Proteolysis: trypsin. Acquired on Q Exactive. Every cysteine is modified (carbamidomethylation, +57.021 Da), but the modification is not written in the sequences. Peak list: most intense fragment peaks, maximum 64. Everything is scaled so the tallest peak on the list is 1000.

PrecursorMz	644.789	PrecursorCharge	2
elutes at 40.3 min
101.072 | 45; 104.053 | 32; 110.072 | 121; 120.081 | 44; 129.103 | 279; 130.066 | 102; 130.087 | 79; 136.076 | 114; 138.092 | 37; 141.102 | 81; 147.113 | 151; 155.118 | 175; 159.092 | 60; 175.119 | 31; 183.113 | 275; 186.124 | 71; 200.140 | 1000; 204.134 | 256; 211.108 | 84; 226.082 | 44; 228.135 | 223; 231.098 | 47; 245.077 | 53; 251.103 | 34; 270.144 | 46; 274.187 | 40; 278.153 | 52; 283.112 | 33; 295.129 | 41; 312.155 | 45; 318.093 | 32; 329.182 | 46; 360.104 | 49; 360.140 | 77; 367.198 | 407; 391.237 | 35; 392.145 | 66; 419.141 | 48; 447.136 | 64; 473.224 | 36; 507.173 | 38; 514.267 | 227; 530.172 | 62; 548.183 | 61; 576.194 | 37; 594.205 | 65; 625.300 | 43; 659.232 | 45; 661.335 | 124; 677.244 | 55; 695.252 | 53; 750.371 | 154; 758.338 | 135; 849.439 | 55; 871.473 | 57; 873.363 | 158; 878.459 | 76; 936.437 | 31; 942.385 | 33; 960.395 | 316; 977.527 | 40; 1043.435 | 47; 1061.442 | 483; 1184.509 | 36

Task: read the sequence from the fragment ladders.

The precursor sits at m/z 644.789 with charge 2+, so the neutral mass is 1287.563 Da.

From the C-terminus, the y series, with water plus one proton (19.018) as its origin:
y1 147.113: +128.095 = K
y2 204.134: +57.021 = G
y3 367.198: +163.064 = Y
y4 514.267: +147.069 = F
y6 758.338: +244.071 = possibly D + E, or M(+15.99) + P (order not shown)
y7 873.363: +115.025 = D
y8 960.395: +87.032 = S
y9 1061.442: +101.047 = T
Last y -> MH+ (whole peptide): 227.13 = possibly A + R, or L/I + N, or Q + V (order not shown)

We read the b series from the N-terminus, starting from a proton (1.007):
b2 228.135: +227.128 = possibly A + R, or L/I + N, or Q + V (order not shown)
b3 329.182: +101.047 = T

Partial sequence: {227.128}TSD{244.071}FYGK.

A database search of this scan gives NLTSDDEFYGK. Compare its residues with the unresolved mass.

NL accounts for the 227.128 gap (calc. 227.127).
DE accounts for the 244.071 gap (calc. 244.070).
Total: 1287.562 Da calculated, 1287.563 Da from the precursor.

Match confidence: 0.99
Annotated peaks: imm. F at 120.081, y_1-H2O+ at 129.103, y_1-NH3+ at 130.087, imm. Y at 136.076, y_1+ at 147.113, y_2-H2O+ at 186.124, a_2+ at 200.140, y_2+ at 204.134, b_2-NH3+ at 211.108, b_2+ at 228.135, internal-DE at 245.077, b_3-NH3+ at 312.155, internal-SDD at 318.093, b_3+ at 329.182, internal-DDE at 360.104, y_3+ at 367.198, internal-DEF at 392.145, internal-TSDD at 419.141, internal-SDDE at 447.136, internal-DDEF at 507.173, y_4+ at 514.267, y_5-H2O+ at 625.300, y_6+ at 758.338, y_7+ at 873.363, y_8-H2O+ at 942.385, y_8+ at 960.395, y_9-H2O+ at 1043.435, y_9+ at 1061.442